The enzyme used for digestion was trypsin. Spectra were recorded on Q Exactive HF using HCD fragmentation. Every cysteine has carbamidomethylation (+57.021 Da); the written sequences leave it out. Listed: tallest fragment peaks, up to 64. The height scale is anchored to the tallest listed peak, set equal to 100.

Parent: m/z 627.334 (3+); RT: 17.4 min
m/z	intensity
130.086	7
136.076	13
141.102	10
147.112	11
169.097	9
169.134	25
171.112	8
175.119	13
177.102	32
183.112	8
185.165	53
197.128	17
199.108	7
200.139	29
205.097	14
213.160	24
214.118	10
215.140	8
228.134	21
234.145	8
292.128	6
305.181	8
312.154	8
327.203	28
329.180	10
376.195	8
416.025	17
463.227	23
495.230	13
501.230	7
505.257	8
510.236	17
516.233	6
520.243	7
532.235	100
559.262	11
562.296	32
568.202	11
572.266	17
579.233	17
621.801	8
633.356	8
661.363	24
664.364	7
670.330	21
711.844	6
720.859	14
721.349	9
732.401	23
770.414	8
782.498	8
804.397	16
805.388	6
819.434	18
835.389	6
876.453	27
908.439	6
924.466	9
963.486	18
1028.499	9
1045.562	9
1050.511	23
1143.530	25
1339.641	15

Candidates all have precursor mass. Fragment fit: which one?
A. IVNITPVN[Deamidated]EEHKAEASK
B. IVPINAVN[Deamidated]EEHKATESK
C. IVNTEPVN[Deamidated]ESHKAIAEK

Option: A; peptide: IVNITPVN[Deamidated]EEHKAEASK. Matched b and y ions: 14 for A, 3 for B and 3 for C.

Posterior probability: 99%
Fragment matches: 147.11 y_1, 234.15 y_2, 305.18 y_3, 505.26 y_5, 633.36 y_6, 770.41 y_7, 1028.50 y_9, 1143.53 y_10, 572.27 y_10 2+, 621.80 y_11 2+, 1339.64 y_12, 670.33 y_12 2+, 213.16 b_2, 327.20 b_3, 130.09 y_1-NH3, 711.84 y_13-H2O 2+, 185.17 a_2, 312.15 internal PVN[Deamidated], 329.18 internal NIT